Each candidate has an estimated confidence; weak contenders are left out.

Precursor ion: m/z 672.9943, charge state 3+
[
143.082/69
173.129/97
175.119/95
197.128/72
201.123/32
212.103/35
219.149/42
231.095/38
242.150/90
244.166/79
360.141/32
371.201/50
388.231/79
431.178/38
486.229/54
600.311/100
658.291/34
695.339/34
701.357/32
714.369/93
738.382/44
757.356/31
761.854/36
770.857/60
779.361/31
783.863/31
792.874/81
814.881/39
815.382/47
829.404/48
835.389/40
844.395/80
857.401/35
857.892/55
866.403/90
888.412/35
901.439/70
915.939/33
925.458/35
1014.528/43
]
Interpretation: AAVFAFSEITIQTPDNVR with a calcium ion in place of two protons (+37.947 Da); the site is not settled (90%)
Assignments:
m/z 600.311: y5+
m/z 175.119: y1+
m/z 242.150: b3+
m/z 388.231: y3+
m/z 143.082: b2+
m/z 770.857: y13-NH3++
m/z 486.229: y4-NH3+
m/z 371.201: b4-H2O+
m/z 829.404: y7+
m/z 815.382: y14++ isotope
m/z 814.881: y14++
m/z 925.458: y8-NH3+
m/z 888.412: y15++
m/z 701.357: y6+
m/z 779.361: y13++

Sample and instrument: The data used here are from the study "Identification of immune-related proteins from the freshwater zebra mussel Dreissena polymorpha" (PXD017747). In terms of species, the sample is from Dreissena polymorpha. Digestion enzyme: trypsin. The spectra were recorded on Q Exactive HF.